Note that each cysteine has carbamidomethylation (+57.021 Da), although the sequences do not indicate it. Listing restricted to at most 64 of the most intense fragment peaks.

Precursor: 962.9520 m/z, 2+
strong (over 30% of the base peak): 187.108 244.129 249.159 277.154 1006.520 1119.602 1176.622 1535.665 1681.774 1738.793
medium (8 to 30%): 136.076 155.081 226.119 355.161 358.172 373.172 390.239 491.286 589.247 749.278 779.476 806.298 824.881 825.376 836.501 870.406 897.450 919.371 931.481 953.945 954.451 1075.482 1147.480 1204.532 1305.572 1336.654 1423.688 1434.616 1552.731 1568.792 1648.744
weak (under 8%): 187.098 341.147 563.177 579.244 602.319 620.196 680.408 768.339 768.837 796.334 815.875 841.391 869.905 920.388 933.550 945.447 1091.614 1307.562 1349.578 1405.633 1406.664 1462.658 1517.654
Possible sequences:
* YIITETERLGCSEEGPA (confidence 99%)
Chemical formula: C81H129N21O31S
Cleavages seen: 14 of 16
Order not shown by the fragments: Y1-I2, P16-A17
Fragment ions: 187.108 (y2), 277.154 (b2), 244.129 (y3), 249.159 (a2), 1738.793 (b15), 1681.774 (b14), 1535.665 (y14), 1176.622 (b10), 1119.602 (b9), 1006.520 (b8), 1305.572 (y12), 954.451 (p-H2O^2 isotope), 373.172 (y4), 1552.731 (b13), 1336.654 (b11), 806.298 (y8), 155.081 (GP internal), 1434.616 (y13), 1075.482 (y10), 1648.744 (y15), 825.376 (y15^2 isotope), 953.945 (p-H2O^2), 824.881 (y15^2), 491.286 (b4), 1423.688 (b12), 390.239 (b3), 589.247 (y6), 1204.532 (y11), 870.406 (b15^2 isotope), 749.278 (y7), 355.161 (y4-H2O), 136.076 (Imm-Y), 226.119 (y3-H2O), 815.875 (y15-H2O^2), 1517.654 (y14-H2O), 602.319 (b5-H2O), 768.837 (y14^2 isotope), 869.905 (b15^2), 841.391 (b14^2), 1091.614 (a9), 1406.664 (b12-NH3), 768.339 (y14^2)

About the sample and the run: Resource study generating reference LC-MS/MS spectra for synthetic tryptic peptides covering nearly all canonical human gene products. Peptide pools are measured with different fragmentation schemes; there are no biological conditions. The sample: run type: standard. Ions fragmented via HCD. These are synthetic peptides, not a digest.